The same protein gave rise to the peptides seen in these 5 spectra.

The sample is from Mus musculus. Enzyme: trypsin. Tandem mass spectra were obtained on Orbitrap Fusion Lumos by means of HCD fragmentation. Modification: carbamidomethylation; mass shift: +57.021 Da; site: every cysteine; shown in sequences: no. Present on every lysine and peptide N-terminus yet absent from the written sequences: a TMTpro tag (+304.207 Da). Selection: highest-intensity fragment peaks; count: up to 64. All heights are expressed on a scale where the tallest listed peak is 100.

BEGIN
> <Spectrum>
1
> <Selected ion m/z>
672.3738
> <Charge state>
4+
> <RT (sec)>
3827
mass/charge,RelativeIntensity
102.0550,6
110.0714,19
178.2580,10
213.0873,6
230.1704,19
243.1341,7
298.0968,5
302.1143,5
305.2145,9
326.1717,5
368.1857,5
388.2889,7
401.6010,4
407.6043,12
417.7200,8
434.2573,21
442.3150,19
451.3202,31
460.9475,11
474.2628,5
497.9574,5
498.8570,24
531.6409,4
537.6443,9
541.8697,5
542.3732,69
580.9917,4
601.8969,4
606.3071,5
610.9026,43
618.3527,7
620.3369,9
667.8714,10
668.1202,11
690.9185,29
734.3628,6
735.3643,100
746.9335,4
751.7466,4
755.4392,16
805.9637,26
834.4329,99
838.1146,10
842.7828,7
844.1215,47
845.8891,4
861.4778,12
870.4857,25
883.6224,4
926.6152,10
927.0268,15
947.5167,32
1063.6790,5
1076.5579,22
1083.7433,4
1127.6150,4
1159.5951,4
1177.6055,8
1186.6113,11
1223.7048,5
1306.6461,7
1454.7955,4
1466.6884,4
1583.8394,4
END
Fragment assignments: 102.06: E immonium | 110.07: H immonium | 243.13: internal-LE | 298.10: internal-CH | 302.11: internal-WD | 305.21: whole tag | 407.60: y5^3 | 434.26: b1 | 442.32: y2^2 | 451.32: y1 | 460.95: y6^3 | 498.86: y3^2 | 537.64: y8^3 | 542.37: y4^2 | 601.90: y5-H2O^2 | 610.90: y5^2 | 618.35: y10^3 | 620.34: b2 | 667.87: prec-H2O^4 | 668.12: prec-NH3^4 | 690.92: y6^2 | 735.36: b3 | 746.93: y7-NH3^2 | 751.75: y13^3 | 755.44: y7^2 | 805.96: y8^2 | 834.43: b4 | 845.89: b11^2 | 861.48: y9-H2O^2 | 870.49: y9^2 | 883.62: y2 | 927.03: y10^2 | 947.52: b5 | 1076.56: b6 | 1083.74: y4 | 1159.60: b7-H2O | 1177.61: b7 | 1306.65: b8 | 1466.69: b9
Proposed sequence: EWDVLETECHSLKK
P(correct): 0.99

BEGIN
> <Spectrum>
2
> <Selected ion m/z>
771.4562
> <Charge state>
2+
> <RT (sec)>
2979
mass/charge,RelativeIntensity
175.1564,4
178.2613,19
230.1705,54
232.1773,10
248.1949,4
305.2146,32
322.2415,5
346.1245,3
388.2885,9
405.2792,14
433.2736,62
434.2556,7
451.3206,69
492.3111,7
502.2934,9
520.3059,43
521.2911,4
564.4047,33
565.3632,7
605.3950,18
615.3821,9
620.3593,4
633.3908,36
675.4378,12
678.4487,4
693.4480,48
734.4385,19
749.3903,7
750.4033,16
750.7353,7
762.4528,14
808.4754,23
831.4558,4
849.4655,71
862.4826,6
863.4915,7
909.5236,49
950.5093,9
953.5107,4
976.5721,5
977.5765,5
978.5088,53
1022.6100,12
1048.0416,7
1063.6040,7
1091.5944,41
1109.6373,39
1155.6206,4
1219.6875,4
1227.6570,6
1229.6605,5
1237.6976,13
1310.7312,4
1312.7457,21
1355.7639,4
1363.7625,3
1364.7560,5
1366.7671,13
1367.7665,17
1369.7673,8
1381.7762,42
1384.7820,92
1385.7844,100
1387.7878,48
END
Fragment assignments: 305.21: whole tag | 346.12: internal-TDE | 405.28: a1 | 433.27: b1 | 451.32: y1 | 492.31: a2 | 502.29: b2-H2O | 520.31: b2 | 564.40: y2 | 605.40: a3 | 615.38: b3-H2O | 633.39: b3 | 675.44: y3-H2O | 693.45: y3 | 734.44: b4 | 762.45: prec-H2O^2 | 808.48: y4 | 831.46: b5-H2O | 849.47: b5 | 909.52: y5 | 950.51: a6 | 978.51: b6 | 1022.61: y6 | 1063.60: a7 | 1091.59: b7 | 1109.64: y7
Proposed sequence: QSITDELK
P(correct): 0.99

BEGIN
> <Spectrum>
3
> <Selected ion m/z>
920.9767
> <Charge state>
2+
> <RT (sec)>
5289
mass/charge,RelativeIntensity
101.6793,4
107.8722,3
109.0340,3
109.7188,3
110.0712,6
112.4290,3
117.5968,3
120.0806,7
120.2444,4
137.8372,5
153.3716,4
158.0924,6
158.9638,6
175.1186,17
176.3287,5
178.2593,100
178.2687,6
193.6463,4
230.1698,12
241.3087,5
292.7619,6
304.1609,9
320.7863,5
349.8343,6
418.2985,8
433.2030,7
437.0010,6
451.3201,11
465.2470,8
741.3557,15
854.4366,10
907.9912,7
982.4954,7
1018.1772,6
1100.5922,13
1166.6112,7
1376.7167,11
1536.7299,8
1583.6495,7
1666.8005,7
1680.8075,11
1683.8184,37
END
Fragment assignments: 120.08: F immonium | 158.09: y1-NH3 | 175.12: y1 | 304.16: y2 | 433.20: y3 | 465.25: b1 | 741.36: b3 | 854.44: b4 | 982.50: b5 | 1100.59: y9 | 1166.61: b7 | 1376.72: y11
Proposed sequence: CFELQALLEEER
P(correct): 0.99

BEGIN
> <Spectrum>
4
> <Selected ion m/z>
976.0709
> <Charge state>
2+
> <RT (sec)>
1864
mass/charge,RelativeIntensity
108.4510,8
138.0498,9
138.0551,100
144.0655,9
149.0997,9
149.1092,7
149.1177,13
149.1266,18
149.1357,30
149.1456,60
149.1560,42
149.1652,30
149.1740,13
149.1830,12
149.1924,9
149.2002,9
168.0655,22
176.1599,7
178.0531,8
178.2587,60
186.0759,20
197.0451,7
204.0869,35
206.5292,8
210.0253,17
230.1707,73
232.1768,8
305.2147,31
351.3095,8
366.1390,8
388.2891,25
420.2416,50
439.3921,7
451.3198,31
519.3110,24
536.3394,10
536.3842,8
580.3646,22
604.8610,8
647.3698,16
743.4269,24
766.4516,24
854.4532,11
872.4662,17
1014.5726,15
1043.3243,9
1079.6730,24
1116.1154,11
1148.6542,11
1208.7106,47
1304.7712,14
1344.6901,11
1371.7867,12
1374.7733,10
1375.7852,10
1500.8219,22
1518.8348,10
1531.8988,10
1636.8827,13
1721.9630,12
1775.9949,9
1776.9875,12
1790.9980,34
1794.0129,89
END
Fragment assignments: 305.21: whole tag | 420.24: b1 | 451.32: y1 | 519.31: b2 | 580.36: y2 | 604.86: b5^2 | 647.37: b3 | 743.43: y3 | 766.45: y7^2 | 854.45: y4-H2O | 872.47: y4 | 1079.67: b4 | 1208.71: b5 | 1304.77: y5 | 1371.79: b6 | 1500.82: b7 | 1531.90: y7
Proposed sequence: DVQKEYEK
P(correct): 0.99

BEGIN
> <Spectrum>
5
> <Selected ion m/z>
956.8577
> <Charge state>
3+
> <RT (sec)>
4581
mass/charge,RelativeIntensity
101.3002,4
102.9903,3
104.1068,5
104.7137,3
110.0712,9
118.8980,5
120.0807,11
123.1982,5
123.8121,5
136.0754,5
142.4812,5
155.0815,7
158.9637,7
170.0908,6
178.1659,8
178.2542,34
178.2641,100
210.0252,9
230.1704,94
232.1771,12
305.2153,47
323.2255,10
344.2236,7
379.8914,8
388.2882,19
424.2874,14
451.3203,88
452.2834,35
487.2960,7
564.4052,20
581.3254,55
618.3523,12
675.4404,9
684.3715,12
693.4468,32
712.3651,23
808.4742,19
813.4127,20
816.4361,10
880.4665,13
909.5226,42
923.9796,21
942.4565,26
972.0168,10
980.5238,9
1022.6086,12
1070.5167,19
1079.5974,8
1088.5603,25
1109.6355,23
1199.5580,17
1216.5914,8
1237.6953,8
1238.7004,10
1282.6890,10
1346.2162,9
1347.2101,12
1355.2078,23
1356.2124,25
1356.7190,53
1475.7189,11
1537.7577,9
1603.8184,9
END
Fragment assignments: 120.08: F immonium | 305.22: whole tag | 424.29: a1 | 451.32: y1 | 452.28: b1 | 564.41: y2 | 581.33: b2 | 675.44: y3-H2O | 684.37: a3 | 693.45: y3 | 712.37: b3 | 808.47: y4 | 813.41: b4 | 816.44: b8^2 | 880.47: b9^2 | 909.52: y5 | 923.98: b10^2 | 942.46: b5 | 972.02: b11-NH3^2 | 980.52: b11^2 | 1022.61: y6 | 1070.52: b6 | 1088.56: b13^2 | 1109.64: y7 | 1199.56: b7 | 1237.70: y8 | 1238.70: y8 iso1
Proposed sequence: FEMTEQEKQSITDELK
P(correct): 0.99

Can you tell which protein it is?
Sarcolemmal membrane-associated protein (Slmap, Q3URD3).

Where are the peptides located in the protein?
CFELQALLEEER (537-548), EWDVLETECHSLKK (682-695), DVQKEYEK (766-773), FEMTEQEKQSITDELK (785-800), QSITDELK (793-800).

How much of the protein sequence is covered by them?
Residues covered: 50; residues in the protein: 845; coverage: 6%.